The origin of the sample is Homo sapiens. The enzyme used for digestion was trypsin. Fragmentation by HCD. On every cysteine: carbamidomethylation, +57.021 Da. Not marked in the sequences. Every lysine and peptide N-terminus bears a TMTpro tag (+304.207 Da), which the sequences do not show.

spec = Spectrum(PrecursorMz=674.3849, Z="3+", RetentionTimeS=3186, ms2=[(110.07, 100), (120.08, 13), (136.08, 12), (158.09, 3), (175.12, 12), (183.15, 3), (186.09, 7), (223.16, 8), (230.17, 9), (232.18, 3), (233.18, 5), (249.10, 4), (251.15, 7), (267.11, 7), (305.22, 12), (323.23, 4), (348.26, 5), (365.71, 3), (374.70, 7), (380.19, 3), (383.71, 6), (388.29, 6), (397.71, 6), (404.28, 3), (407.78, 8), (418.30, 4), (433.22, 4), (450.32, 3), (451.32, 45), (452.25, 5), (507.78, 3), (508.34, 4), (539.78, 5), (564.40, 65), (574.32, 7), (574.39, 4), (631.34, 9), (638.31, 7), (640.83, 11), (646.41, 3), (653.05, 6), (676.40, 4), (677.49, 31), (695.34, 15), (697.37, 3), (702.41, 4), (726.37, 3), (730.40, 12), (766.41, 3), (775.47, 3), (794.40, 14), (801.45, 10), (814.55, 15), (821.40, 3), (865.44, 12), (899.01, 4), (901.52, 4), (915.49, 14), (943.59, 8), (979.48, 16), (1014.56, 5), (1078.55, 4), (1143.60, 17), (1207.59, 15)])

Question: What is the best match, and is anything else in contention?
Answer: M[+15.9949]ADGVANVEHILK
Estimated probability: 99%

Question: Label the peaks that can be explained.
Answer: imm(H) at 110.07, int AN-CO at 158.09, int AN at 186.09, int HI-CO at 223.16, int EH-H2O at 249.10, int HI at 251.15, int EH at 267.11, cleaved tag at 305.22, int EHI at 380.19, y(4)^2 at 407.78, y(1) at 451.32, b(1) at 452.25, y(2) at 564.40, b(3)-CH4SO at 574.32, b(4)-CH4SO at 631.34, b(3) at 638.31, precursor-CH4SO^3 at 653.05, y(3) at 677.49, b(4) at 695.34, b(5)-CH4SO at 730.40, a(5) at 766.41, b(5) at 794.40, b(6)-CH4SO at 801.45, y(4) at 814.55, b(6) at 865.44, b(7)-CH4SO at 915.49, y(5) at 943.59, b(7) at 979.48, b(8)-CH4SO at 1014.56, b(8) at 1078.55, b(9)-CH4SO at 1143.60, b(9) at 1207.59

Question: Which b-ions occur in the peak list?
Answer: b1, b3, b4, b5, b6, b7, b8 and b9.